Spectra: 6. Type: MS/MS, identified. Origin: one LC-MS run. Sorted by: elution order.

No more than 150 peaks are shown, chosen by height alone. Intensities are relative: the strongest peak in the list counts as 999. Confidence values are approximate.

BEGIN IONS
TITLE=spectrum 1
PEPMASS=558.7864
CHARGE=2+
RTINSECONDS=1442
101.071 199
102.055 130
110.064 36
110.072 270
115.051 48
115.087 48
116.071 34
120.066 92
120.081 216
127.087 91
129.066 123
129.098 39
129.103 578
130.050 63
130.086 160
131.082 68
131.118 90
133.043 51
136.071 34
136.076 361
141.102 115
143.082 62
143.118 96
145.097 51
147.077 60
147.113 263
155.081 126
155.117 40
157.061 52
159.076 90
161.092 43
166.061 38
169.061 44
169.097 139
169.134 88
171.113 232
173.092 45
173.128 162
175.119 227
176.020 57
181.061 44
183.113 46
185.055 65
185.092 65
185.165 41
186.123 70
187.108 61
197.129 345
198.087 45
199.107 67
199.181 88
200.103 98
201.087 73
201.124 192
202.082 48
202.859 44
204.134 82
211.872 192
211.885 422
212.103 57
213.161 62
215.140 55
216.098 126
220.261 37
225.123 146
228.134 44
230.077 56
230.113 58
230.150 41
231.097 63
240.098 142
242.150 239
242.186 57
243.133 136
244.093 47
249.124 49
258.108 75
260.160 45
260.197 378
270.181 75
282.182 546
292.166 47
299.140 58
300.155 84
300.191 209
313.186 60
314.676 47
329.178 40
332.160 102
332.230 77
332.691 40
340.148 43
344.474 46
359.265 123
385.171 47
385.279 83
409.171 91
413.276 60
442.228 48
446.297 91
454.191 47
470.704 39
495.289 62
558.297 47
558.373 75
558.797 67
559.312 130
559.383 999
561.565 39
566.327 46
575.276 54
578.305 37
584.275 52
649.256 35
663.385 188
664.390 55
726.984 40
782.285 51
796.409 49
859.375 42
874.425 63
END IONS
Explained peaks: 147.113 y1+ +K, 204.134 y2+ +G, 332.230 y3+ +K, 495.289 y4+ +Y, 566.327 y5+ +A, 663.385 y6+ +P, 225.123 b2+ +(pyro)-QI, 340.148 b3+ +D, 454.191 b4+ +N, 129.103 y1-H2O+, 130.086 y1-NH3+, 186.123 y2-H2O+, 187.108 y2-NH3+, 874.425 y8-H2O+, 197.129 a2+, 101.071 imm(Q), 136.076 imm(Y), 664.390 y6+ isotope
Putative IDs:
- (pyro)-QIDNPAYKGK - confident, 99%
Modified residues: cyclisation to pyroglutamate on the N-terminus
Cleavages seen: 8 of 9

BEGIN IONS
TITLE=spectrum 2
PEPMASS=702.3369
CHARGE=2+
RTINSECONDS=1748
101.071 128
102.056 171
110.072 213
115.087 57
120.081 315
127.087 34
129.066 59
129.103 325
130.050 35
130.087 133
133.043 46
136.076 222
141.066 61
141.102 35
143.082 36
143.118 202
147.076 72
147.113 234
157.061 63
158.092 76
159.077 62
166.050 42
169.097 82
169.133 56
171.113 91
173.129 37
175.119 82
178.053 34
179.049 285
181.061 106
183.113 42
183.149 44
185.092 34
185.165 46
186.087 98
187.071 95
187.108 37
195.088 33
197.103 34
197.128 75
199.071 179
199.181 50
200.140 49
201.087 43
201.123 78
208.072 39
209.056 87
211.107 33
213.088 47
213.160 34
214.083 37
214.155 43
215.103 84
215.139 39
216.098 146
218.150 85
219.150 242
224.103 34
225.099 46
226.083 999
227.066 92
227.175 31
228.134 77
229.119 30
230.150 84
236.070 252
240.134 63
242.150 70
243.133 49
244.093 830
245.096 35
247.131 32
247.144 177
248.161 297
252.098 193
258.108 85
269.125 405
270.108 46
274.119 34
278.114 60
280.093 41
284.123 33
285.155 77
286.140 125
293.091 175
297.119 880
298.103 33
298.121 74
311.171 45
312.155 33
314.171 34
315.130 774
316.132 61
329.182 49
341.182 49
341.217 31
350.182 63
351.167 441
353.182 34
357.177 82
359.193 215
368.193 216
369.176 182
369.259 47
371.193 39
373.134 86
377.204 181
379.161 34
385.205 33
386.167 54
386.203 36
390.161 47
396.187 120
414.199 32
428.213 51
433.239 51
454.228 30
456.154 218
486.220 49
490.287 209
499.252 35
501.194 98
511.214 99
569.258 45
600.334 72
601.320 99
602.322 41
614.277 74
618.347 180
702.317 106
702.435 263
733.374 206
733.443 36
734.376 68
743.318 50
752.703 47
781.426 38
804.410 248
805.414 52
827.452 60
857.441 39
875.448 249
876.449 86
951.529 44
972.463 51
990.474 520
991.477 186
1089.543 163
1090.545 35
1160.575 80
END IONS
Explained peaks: 147.113 y1+ +K, 248.161 y2+ +T, 377.204 y3+ +E, 490.287 y4+ +L, 618.347 y5+ +Q, 733.374 y6+ +D, 804.410 y7+ +A, 875.448 y8+ +A, 990.474 y9+ +D, 1089.543 y10+ +V, 1160.575 y11+ +A, 244.093 b2+ +EN, 315.130 b3+ +A, 414.199 b4+ +V, 129.103 y1-H2O+, 130.087 y1-NH3+, 230.150 y2-H2O+, 359.193 y3-H2O+, 600.334 y5-H2O+, 601.320 y5-NH3+, 857.441 y8-H2O+, 972.463 y9-H2O+, 226.083 b2-H2O+, 227.066 b2-NH3+, 297.119 b3-H2O+, 298.103 b3-NH3+, 396.187 b4-H2O+, 511.214 b5-H2O+, 102.056 a1+, 216.098 a2+, 386.203 a4+, 115.087 AA-CO internal, 143.082 AA internal, 143.118 AV-CO internal, 158.092 NA-CO internal, 159.077 DA-CO internal, 171.113 AV internal, 186.087 NA internal, 187.071 DA internal, 187.108 VD-CO internal, 214.155 QL-CO internal, 215.103 VD internal, 215.139 LE-CO internal, 242.150 QL internal, 243.133 LE internal, 258.108 DAA internal, 285.155 NAV internal, 286.140 AVD internal, 353.182 QLE-H2O internal, 357.177 DQL internal, 371.193 QLE internal, 373.134 DAAD internal, 386.167 AADQ internal, 428.213 ADQL internal, 486.220 DQLE internal, 101.071 imm(Q), 245.096 b2+ isotope, 298.121 b3-H2O+ isotope, 316.132 b3+ isotope, 602.322 y5-NH3+ isotope, 734.376 y6+ isotope, 805.414 y7+ isotope, 876.449 y8+ isotope, 991.477 y9+ isotope, 1090.545 y10+ isotope
Putative IDs:
- ENAVDAADQLETK - confident, 99%
Modified residues: none
Cleavages seen: 11 of 12

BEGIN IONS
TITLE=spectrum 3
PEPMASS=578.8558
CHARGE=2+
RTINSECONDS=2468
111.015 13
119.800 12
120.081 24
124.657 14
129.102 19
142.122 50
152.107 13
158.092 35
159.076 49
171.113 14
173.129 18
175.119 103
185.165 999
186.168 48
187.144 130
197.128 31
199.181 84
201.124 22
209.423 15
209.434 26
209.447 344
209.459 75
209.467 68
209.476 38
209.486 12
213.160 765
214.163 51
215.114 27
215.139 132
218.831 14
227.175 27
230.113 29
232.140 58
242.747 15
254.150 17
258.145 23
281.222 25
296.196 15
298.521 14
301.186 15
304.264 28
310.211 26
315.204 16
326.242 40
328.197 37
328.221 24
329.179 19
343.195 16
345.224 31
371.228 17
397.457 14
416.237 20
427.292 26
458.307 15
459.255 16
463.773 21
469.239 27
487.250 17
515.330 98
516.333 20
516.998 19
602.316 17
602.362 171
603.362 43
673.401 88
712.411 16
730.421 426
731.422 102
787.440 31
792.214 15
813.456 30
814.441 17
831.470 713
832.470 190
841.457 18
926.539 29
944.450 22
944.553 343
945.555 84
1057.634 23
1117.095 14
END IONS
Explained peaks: 175.119 y1+ +R, 232.140 y2+ +G, 345.224 y3+ +L, 458.307 y4+ +L, 515.330 y5+ +G, 602.362 y6+ +S, 673.401 y7+ +A, 730.421 y8+ +G, 831.470 y9+ +T, 416.237 y9++, 944.553 y10+ +I, 1057.634 y11+ +L, 213.160 b2+ +VL, 326.242 b3+ +I, 427.292 b4+ +T, 158.092 y1-NH3+, 215.114 y2-NH3+, 328.197 y3-NH3+, 712.411 y8-H2O+, 813.456 y9-H2O+, 814.441 y9-NH3+, 926.539 y10-H2O+, 463.773 y10-H2O++, 185.165 a2+, 159.076 TG internal, 171.113 GL internal, 187.144 IT-CO internal, 197.128 IT-H2O internal, 199.181 LI-CO internal, 215.139 IT internal, 227.175 LI internal, 230.113 TGA internal, 258.145 SGL internal, 310.211 LIT-H2O internal, 328.221 LIT internal, 329.179 ASGL internal, 343.195 ITGA internal, 371.228 SGLL internal, 186.168 a2+ isotope, 214.163 b2+ isotope, 516.333 y5+ isotope, 603.362 y6+ isotope, 731.422 y8+ isotope, 832.470 y9+ isotope, 945.555 y10+ isotope
Putative IDs:
- VLITGASGLLGR - confident, 99%
Modified residues: none
Cleavages seen: 11 of 11

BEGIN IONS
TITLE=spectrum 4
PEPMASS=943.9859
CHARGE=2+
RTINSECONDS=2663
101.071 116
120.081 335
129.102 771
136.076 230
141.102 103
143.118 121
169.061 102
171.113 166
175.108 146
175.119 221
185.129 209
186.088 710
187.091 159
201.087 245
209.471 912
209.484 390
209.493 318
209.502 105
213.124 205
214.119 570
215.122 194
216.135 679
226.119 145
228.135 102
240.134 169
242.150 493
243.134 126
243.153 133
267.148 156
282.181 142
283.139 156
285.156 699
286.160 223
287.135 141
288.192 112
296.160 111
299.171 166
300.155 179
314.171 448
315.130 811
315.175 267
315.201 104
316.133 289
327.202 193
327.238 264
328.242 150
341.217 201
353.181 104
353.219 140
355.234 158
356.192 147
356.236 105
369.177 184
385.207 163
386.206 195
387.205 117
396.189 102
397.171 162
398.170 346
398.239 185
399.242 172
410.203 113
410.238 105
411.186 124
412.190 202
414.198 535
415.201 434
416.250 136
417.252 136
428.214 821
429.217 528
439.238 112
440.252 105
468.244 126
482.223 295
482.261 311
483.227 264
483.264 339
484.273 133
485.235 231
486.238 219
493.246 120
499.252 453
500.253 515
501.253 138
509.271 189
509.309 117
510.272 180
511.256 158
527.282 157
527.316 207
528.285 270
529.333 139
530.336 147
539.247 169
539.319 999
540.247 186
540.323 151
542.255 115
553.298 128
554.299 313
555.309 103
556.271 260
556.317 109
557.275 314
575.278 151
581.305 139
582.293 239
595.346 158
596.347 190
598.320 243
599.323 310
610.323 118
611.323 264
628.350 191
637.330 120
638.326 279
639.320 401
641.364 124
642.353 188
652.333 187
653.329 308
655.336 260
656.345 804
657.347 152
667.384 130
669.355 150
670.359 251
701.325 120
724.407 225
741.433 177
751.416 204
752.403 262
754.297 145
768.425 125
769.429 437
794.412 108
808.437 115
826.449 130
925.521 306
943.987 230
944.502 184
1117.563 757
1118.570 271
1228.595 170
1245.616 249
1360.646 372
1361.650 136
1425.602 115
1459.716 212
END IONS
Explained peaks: 175.119 y1+ +R, 575.278 y5+, 1117.563 y10+, 1245.616 y11+ +Q, 1360.646 y12+ +D, 1459.716 y13+ +V, 794.412 y14++ +K, 213.124 b2+ +(ac)-AV, 300.155 b3+ +S, 527.316 b5+ +KV, 287.135 y2-NH3+, 1228.595 y11-NH3+, 410.238 b4-H2O+, 509.309 b5-H2O+, 499.252 b9-NH3++, 556.271 b10-NH3++, 185.129 a2+, 943.987 parent++, 296.160 LAE-H2O internal, 299.171 NAL internal, 314.171 LAE internal, 315.201 VSK internal, 385.207 ALAE internal, 101.071 imm(Q), 120.081 imm(F), 1118.570 y10+ isotope, 1361.650 y12+ isotope
Putative IDs:
- (ac)-AVSKVDQPFNALAEAER - confident, 98%
Modified residues: acetylation on the N-terminus
Cleavages seen: 8 of 16

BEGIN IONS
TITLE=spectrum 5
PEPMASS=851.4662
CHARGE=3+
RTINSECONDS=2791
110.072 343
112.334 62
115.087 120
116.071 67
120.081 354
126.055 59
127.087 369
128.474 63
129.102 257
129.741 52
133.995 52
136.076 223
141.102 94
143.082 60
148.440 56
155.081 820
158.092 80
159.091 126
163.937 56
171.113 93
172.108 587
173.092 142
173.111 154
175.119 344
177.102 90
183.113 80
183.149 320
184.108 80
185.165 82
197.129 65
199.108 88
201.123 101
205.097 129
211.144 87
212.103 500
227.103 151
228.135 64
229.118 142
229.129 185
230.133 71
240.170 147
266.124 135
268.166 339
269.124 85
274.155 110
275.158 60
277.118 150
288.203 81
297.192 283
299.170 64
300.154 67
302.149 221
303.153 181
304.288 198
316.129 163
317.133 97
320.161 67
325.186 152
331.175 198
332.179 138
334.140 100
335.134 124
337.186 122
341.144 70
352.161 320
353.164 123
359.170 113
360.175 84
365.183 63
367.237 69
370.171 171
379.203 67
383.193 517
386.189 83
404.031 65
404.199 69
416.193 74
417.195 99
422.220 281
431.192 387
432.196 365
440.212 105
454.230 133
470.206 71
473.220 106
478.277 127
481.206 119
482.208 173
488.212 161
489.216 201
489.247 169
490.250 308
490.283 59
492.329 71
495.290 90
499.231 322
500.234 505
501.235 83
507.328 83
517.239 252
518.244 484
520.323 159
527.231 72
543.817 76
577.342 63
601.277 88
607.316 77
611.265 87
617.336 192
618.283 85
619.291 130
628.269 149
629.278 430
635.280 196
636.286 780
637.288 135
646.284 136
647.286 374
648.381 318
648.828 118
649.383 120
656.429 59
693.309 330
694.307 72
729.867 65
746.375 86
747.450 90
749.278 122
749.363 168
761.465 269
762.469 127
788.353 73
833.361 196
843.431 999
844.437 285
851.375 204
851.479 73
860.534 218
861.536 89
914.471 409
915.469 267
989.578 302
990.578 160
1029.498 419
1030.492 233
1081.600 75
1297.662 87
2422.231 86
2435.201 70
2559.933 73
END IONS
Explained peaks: 175.119 y1+ +R, 288.203 y2+ +L, 617.336 y5+ +NNT, 746.375 y6+ +E, 843.431 y7+ +P, 422.220 y7++, 914.471 y8+ +A, 1029.498 y9+ +D, 648.828 y12++ +PGL, 171.113 b2+ +IG, 520.323 b5+ +LVH, 648.381 b6+ +Q, 761.465 b7+ +L, 860.534 b8+ +V, 989.578 b9+ +E, 495.290 b9++, 543.817 b10++ +P, 158.092 y1-NH3+, 365.183 y6-NH3++, 492.329 a5+, 212.103 GPG internal, 268.166 PLG internal, 300.154 LDA internal, 325.186 LGPG internal, 341.144 PEN internal, 383.193 PGLD internal, 454.230 PGLDA internal, 478.277 LVHQ internal, 110.072 imm(H), 649.383 b6+ isotope, 762.469 b7+ isotope, 844.437 y7+ isotope, 861.536 b8+ isotope, 915.469 y8+ isotope, 990.578 b9+ isotope
Putative IDs:
- IGLVHQLVEPLGPGLDAPENNTLR - confident, 99%
Modified residues: none
Cleavages seen: 15 of 23

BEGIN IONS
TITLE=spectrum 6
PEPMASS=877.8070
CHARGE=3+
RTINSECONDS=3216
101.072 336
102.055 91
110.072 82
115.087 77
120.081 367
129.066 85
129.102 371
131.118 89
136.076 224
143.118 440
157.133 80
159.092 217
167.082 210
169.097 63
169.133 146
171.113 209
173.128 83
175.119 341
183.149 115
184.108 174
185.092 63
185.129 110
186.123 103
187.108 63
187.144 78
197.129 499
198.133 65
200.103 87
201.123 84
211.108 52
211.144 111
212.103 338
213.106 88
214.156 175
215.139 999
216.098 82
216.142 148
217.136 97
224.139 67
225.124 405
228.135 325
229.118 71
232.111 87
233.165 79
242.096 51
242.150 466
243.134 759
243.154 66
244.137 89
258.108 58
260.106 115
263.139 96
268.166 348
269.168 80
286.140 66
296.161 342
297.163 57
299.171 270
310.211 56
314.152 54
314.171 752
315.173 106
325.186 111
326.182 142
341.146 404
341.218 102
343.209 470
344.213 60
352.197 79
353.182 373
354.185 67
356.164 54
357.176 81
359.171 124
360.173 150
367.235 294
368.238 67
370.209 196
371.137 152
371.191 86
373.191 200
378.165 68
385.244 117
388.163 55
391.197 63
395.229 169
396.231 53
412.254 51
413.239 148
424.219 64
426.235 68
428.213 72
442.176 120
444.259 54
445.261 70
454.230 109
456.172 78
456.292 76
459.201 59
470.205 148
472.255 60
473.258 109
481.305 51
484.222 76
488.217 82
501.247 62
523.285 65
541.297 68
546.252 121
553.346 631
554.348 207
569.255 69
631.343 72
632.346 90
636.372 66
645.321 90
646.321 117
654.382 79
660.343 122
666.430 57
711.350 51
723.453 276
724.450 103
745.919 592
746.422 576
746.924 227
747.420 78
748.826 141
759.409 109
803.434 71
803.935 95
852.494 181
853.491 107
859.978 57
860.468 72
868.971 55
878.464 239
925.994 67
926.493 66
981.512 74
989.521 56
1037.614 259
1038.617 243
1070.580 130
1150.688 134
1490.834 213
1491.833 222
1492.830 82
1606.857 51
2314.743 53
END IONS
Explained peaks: 175.119 y1+ +R, 343.209 y3+ +PA, 456.292 y4+ +L, 553.346 y5+ +P, 666.430 y6+ +L, 723.453 y7+ +G, 852.494 y8+ +E, 1037.614 y10+ +GK, 1150.688 y11+ +I, 1490.834 y14+ +PNE, 745.919 y14++, 803.434 y15++ +D, 859.978 y16++ +L, 989.521 y18++ +QM, 243.134 b2+ +EL, 314.171 b3+ +A, 413.239 b4+ +V, 541.297 b5+ +Q, 654.382 b6+ +L, 326.182 y3-NH3+, 225.124 b2-H2O+, 296.161 b3-H2O+, 395.229 b4-H2O+, 523.285 b5-H2O+, 636.372 b6-H2O+, 102.055 a1+, 215.139 a2+, 385.244 a4+, 268.166 GLP internal, 299.171 AVQ internal, 341.146 PNE internal, 341.218 VQL internal, 357.176 NEI internal, 370.209 QLQ internal, 373.191 LQM internal, 412.254 LAVQ internal, 454.230 PNEI internal, 456.172 DPNE internal, 488.217 QMLD internal, 501.247 QLQM internal, 101.072 imm(Q), 216.142 a2+ isotope, 244.137 b2+ isotope, 269.168 GLP internal isotope, 297.163 b3-H2O+ isotope, 315.173 b3+ isotope, 344.213 y3+ isotope, 396.231 b4-H2O+ isotope, 554.348 y5+ isotope, 724.450 y7+ isotope, 746.422 y14++ isotope, 746.924 y14++ 2nd isotope, 747.420 y14++ 3rd isotope, 803.935 y15++ isotope, 853.491 y8+ isotope, 1038.617 y10+ isotope, 1491.833 y14+ isotope, 1492.830 y14+ 2nd isotope
Putative IDs:
- ELAVQLQMLDPNEIGKEGLPLPAR - confident, 99%
Modified residues: none
Cleavages seen: 17 of 23

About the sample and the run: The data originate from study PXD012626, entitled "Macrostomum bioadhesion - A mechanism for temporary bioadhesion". The sample under study is from Macrostomum lignano. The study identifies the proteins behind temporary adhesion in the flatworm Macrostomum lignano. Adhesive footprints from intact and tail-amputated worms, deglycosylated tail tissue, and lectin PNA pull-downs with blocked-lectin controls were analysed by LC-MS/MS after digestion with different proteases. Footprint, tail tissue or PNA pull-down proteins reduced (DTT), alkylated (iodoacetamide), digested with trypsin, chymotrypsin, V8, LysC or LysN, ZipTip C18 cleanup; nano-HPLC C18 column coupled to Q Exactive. Conditions of this sample: strain: DV1. Enzyme used for proteolysis: trypsin. Mass spectrometer: Q Exactive. Fragmentation method: HCD.